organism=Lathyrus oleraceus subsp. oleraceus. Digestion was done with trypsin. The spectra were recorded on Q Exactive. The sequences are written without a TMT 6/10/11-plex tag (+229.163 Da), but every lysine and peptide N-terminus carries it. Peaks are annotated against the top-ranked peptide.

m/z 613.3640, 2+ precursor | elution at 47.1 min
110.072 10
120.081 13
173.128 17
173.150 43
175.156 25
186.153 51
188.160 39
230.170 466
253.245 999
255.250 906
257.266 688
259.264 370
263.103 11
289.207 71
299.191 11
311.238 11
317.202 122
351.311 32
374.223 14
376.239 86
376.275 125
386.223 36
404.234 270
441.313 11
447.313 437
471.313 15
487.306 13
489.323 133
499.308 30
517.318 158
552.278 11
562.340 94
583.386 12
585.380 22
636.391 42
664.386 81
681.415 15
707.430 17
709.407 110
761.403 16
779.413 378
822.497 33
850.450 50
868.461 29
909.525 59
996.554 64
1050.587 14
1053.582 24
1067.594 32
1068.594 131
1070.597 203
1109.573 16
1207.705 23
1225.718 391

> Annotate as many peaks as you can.
230.17: tag ion; 447.31: y2; 1225.72: parent; 779.41: b5; 404.23: b2; 517.32: b3; 489.32: a3; 376.28: y1; 317.20: b1; 709.41: y4; 562.34: y3; 376.24: a2; 664.39: b4; 289.21: a1; 909.53: y6; 850.45: b6; 636.39: a4; 386.22: b2-H2O; 822.50: y5; 499.31: b3-H2O; 761.40: b5-H2O; 120.08: imm. F

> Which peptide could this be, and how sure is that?
SSIFDAK
Match confidence: almost certain, 99%

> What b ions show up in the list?
b1, b2, b3, b4, b5 and b6.